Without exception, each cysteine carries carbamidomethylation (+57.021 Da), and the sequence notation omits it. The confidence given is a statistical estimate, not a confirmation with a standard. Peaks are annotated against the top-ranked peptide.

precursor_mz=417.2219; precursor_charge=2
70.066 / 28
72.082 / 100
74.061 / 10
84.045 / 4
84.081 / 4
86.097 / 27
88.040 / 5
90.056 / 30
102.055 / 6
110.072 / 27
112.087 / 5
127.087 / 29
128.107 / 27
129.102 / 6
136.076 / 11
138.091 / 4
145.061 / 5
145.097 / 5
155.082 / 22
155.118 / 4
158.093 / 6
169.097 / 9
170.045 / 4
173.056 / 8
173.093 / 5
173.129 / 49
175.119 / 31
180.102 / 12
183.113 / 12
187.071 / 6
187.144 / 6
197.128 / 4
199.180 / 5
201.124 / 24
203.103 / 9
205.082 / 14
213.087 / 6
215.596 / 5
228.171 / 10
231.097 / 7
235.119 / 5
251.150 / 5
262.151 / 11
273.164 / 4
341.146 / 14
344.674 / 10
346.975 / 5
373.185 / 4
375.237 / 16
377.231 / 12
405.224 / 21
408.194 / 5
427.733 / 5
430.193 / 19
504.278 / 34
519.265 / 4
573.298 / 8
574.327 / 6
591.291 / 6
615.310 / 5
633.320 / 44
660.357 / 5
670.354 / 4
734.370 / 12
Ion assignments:
- 72.082: imm(V)
- 74.061: imm(T)
- 84.045: imm(E-H2O)
- 86.097: imm(L/I)
- 102.055: imm(E)
- 112.087: imm(R-NH3)
- 158.093: y1-NH3
- 173.129: a2
- 175.119: y1
- 183.113: b2-H2O
- 201.124: b2
- 203.103: int. TE-CO
- 213.087: int. TE-H2O
- 231.097: int. TE
- 262.151: y2
- 375.237: y3
- 504.278: y4
- 615.310: y5-H2O
- 633.320: y5
- 734.370: y6
Assignment: VTEELSR
ID confidence: 99%
Molecular formula: C34H60N10O14 | Theoretical neutral mass: 832.4290 Da | Precursor mass error: +0.2 ppm | Explained intensity: 49% | Bond coverage: 6 of 6 | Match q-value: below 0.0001

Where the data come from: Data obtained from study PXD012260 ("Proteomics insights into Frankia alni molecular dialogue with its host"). The sample is from Frankia alni ACN14a. Experimental condition: strain: ACN14a. The protein sample was treated with trypsin for digestion. Instrument of acquisition: Q Exactive.